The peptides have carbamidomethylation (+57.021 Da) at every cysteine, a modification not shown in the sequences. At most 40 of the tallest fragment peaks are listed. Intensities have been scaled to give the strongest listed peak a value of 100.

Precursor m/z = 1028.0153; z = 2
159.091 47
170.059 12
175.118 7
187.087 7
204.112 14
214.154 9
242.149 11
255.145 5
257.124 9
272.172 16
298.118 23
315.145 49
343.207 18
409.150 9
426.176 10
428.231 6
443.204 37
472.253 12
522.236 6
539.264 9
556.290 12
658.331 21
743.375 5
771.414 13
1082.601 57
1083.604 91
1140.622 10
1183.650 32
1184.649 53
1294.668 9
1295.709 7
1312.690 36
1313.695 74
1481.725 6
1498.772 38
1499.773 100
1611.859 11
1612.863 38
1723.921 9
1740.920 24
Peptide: no confident match

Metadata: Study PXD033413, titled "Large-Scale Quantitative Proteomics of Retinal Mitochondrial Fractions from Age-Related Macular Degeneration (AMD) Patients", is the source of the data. The sample comes from Homo sapiens. Label-free quantitative proteomics of organelle (mitochondria)-enriched fractions of retinal pigment epithelium from human donor eyes, comparing donors without AMD (Minnesota Grading System stage 1) with donors with early AMD (stage 2). The aim is to find dysregulation of the RPE mitochondrial proteome during the transition from healthy aging to early AMD. Sample details: material: retinal pigment epithelium, organelle-enriched fraction; clinical group: no AMD (Minnesota Grading System stage 1). The digesting enzyme was trypsin. Instrument: Orbitrap Fusion Lumos.